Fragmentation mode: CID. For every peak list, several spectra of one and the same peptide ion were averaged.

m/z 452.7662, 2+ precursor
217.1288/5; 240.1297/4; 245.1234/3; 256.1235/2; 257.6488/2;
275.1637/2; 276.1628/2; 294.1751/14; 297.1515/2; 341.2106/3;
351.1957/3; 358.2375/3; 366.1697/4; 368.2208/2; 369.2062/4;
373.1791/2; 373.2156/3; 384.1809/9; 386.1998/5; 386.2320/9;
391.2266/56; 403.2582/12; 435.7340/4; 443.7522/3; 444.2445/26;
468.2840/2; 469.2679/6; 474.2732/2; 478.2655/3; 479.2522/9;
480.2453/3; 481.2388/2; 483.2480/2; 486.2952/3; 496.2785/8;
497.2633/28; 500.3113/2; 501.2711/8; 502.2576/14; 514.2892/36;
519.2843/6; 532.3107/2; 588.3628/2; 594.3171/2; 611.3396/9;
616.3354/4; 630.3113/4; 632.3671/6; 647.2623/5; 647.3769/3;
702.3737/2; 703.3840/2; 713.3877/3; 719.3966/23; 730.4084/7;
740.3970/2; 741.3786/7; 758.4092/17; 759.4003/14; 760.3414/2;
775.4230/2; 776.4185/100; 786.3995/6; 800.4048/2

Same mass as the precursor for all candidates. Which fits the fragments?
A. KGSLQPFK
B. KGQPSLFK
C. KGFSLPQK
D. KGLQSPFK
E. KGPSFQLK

Selected: A, KGSLQPFK. Matched b and y ion counts: 11 for A, 5 for B, 4 for C, 9 for D and 3 for E.

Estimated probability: 99%
Peak labels: 217.1288 internal PF-CO, 245.1234 internal PF, 256.1235 b3-NH3, 257.6488 b5^2, 276.1628 y2-H2O, 294.1751 y2, 351.1957 y6-H2O^2, 358.2375 a4, 368.2208 b4-H2O, 369.2062 b4-NH3, 373.1791 internal QPF, 373.2156 y3-H2O, 386.1998 internal GSLQ, 386.2320 b4, 391.2266 y3, 443.7522 p-H2O^2, 444.2445 p-NH3^2, 486.2952 a5, 496.2785 b5-H2O, 497.2633 b5-NH3, 501.2711 y4-H2O, 502.2576 y4-NH3, 514.2892 b5, 519.2843 y4, 594.3171 b6-NH3, 611.3396 b6, 632.3671 y5, 702.3737 y6-NH3, 719.3966 y6, 730.4084 a7, 740.3970 b7-H2O, 741.3786 b7-NH3, 758.4092 b7, 759.4003 y7-NH3, 776.4185 y7